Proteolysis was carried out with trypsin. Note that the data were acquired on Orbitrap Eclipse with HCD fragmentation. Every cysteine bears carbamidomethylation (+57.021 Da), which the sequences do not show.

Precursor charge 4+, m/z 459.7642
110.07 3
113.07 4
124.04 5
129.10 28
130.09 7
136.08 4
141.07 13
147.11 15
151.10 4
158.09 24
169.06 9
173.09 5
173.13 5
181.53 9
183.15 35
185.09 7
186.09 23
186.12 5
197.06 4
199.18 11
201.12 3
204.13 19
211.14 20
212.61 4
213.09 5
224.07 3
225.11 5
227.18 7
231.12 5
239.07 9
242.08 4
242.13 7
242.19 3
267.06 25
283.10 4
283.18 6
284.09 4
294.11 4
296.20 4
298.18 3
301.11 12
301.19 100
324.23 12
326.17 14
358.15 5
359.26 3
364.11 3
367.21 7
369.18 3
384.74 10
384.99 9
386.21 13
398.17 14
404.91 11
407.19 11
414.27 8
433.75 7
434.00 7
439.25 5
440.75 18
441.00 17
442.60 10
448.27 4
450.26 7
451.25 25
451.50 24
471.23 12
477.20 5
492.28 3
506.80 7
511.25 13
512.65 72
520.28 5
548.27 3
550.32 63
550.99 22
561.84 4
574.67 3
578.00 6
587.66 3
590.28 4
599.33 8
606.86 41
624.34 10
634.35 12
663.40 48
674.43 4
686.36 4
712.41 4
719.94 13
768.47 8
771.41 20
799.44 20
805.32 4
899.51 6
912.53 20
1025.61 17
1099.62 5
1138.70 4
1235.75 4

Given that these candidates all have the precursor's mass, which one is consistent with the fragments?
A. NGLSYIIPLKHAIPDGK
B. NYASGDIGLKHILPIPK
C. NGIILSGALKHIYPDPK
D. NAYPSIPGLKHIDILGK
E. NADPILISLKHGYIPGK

Candidate E: NADPILISLKHGYIPGK. Matched b and y ions by option: 3 for A, 2 for B, 2 for C, 5 for D and 28 for E.

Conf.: 99%
Explained peaks:
immonium H 110.07
y1-H2O+ 129.10
y1-NH3+ 130.09
immonium Y 136.08
y1+ 147.11
y3++ 151.10
a2+ 158.09
b2-NH3+ 169.06
internal IS-CO 173.13
internal PI-CO 183.15
internal DP-CO 185.09
b2+ 186.09
y2-H2O+ 186.12
internal IL-CO 199.18
internal IS 201.12
y2+ 204.13
internal PI 211.14
internal DP 213.09
internal IL 227.18
internal LK 242.19
b3-H2O+ 283.10
y3-H2O+ 283.18
b3-NH3+ 284.09
b3+ 301.11
y3+ 301.19
internal PIL 324.23
internal DPI 326.17
internal HGY 358.15
y10+++ 367.21
y14++++ 384.74
y14++++ M+1 384.99
y7++ 386.21
b4+ 398.17
y11+++ 404.91
y4+ 414.27
internal DPIL 439.25
y12+++ 442.60
y8++ 450.26
internal HGYI 471.23
y9++ 506.80
b5+ 511.25
y14+++ 512.65
y10++ 550.32
y15+++ 550.99
y16+++ 574.67
y11++ 606.86
b6+ 624.34
y6+ 634.35
y12++ 663.40
y13++ 719.94
y14++ 768.47
y7+ 771.41
y8+ 899.51
y10+ 1099.62